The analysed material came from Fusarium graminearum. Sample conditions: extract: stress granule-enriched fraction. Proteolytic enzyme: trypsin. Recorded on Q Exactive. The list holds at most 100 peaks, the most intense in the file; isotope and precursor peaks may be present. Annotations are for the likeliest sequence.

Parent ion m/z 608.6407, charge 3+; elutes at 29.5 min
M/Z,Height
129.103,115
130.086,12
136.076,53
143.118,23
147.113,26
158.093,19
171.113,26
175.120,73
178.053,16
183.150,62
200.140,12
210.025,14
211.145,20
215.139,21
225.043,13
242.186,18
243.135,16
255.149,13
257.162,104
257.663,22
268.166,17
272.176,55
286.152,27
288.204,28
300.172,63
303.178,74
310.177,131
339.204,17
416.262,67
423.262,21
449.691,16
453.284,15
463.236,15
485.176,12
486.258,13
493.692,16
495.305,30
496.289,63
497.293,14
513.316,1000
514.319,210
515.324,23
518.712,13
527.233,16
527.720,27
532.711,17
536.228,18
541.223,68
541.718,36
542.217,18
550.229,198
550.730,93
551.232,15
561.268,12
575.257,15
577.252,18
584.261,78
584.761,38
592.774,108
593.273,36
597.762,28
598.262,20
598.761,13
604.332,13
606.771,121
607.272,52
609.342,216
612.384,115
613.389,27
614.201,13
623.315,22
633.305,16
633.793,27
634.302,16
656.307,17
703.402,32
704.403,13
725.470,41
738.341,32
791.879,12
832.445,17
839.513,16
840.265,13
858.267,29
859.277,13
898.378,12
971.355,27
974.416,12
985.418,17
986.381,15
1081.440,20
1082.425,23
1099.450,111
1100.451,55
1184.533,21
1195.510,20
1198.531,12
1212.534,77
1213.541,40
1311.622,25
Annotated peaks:
513.316,y5
514.319,y5 iso1
550.229,b9++
606.771,b10++
612.384,y6
1099.450,b9
257.162,y5++
550.730,b9++ iso1
1212.534,b10
303.178,y3
175.120,y1
541.223,b9-H2O++
416.262,y4
496.289,y5-NH3
183.150,internal PI-CO
1100.451,b9 iso1
607.272,b10++ iso1
725.470,y7
1213.541,b10 iso1
738.341,b6
597.762,b10-H2O++
613.389,y6 iso1
286.152,y3-NH3
171.113,internal IG
515.324,y5 iso2
143.118,internal IG-CO
1082.425,b9-NH3
257.663,y5++ iso1
623.315,b5
1184.533,a10
598.262,b10-H2O++ iso1
1195.510,b10-NH3
211.145,internal PI
1081.440,b9-H2O
158.093,y1-NH3
242.186,b2
656.307,b11++
268.166,internal PIG
339.204,internal PIGA
449.691,b7++
839.513,y8
551.232,b9++ iso2
497.293,y5-NH3 iso1
598.761,b10-H2O++ iso2
486.258,b4
898.378,b7
Potential peptides: {"LKEDHDC(cam)SNLVPIGAR": "99%"}
Elemental formula: C76H126N24O26S; Theoretical neutral mass: 1822.8996 Da; Precursor error: +0.4 ppm; Share of listed intensity explained: 65%; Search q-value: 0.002; Order taken from the database: L1-K2, E3-D4, G14-A15